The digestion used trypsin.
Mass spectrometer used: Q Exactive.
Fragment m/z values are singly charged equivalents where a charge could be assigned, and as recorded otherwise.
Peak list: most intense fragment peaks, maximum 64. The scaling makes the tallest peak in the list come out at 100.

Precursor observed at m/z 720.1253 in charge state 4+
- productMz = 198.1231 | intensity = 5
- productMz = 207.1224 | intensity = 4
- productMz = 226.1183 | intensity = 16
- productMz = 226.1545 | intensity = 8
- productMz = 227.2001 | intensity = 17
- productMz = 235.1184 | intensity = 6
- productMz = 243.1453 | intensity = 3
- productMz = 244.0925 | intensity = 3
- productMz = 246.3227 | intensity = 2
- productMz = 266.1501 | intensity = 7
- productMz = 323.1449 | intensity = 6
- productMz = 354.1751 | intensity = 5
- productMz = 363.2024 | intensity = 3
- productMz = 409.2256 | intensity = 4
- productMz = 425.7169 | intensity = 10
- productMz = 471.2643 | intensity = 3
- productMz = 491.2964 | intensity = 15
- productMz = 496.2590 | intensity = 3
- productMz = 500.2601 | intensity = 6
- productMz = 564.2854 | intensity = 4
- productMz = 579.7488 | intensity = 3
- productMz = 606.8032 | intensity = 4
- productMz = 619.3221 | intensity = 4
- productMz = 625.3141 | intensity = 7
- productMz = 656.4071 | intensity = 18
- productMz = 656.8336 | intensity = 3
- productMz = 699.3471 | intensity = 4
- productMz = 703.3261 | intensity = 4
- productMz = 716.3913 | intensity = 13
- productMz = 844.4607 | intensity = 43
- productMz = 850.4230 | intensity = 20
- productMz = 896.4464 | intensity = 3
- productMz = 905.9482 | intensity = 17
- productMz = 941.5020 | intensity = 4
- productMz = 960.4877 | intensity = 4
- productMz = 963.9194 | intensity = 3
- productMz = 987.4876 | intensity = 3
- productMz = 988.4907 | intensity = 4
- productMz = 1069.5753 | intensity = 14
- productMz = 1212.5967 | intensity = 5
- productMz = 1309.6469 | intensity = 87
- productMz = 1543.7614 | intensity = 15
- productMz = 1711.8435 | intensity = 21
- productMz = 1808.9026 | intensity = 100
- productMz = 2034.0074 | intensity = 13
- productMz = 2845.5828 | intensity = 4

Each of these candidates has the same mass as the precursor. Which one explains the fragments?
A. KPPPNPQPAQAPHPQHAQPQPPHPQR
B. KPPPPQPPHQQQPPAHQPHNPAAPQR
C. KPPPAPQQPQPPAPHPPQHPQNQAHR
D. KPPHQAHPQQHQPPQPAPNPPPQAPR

Pick C, KPPPAPQQPQPPAPHPPQHPQNQAHR. Looking at matched b and y ions, we get 1 for A, 2 for B, 17 for C and 3 for D.

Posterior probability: 99%
Explained peaks:
y5	625.3141
y7	850.4230
y7^2	425.7169
y8	987.4876
y10	1212.5967
y10^2	606.8032
y11	1309.6469
y13	1543.7614
y15	1711.8435
y16	1808.9026
y18	2034.0074
b2	226.1545
b5	491.2964
b8	844.4607
b9^2	471.2643
b10	1069.5753
b14^2	716.3913
y16-NH3^2	896.4464
internal-PQ-CO	198.1231
internal-PH-CO	207.1224
internal-PQ	226.1183
internal-PH	235.1184
internal-PPA	266.1501
internal-PQQ	354.1751
internal-PPPA	363.2024
internal-PPAPH	500.2601
internal-PPAPQQ	619.3221